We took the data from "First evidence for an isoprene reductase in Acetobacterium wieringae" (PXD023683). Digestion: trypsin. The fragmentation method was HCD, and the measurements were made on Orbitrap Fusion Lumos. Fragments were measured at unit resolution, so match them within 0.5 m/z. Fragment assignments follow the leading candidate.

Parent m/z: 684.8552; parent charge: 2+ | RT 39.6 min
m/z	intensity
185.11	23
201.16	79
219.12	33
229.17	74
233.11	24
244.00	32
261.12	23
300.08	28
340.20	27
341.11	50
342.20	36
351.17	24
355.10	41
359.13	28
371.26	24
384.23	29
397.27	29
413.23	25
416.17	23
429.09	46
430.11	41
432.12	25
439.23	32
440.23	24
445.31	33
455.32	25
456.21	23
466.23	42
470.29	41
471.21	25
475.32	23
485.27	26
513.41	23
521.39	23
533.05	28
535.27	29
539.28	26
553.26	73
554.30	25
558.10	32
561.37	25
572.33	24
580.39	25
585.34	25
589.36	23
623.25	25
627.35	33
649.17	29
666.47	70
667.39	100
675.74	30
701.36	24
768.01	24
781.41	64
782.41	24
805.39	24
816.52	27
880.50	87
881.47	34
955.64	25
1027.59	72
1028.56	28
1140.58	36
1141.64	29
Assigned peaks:
351.17  y3
466.23  y4
553.26  y5
666.47  y6
781.41  y7
880.50  y8
1027.59  y9
1140.58  y10
229.17  b2
816.52  b7
535.27  y5-H2O
201.16  a2
554.30  y5 iso1
782.41  y7 iso1
881.47  y8 iso1
1028.56  y9 iso1
1141.64  y10 iso1
Possible identities:
1. EVLFVDLSN[+0.9840]GFK | 98%
Modifications: deamidation on N9
Precursor mass error: -1.0 ppm
Explained intensity: 37%
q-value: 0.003
Neutral mass: 1367.696 Da
Residues the ladder does not order: E1-V2, G10-K12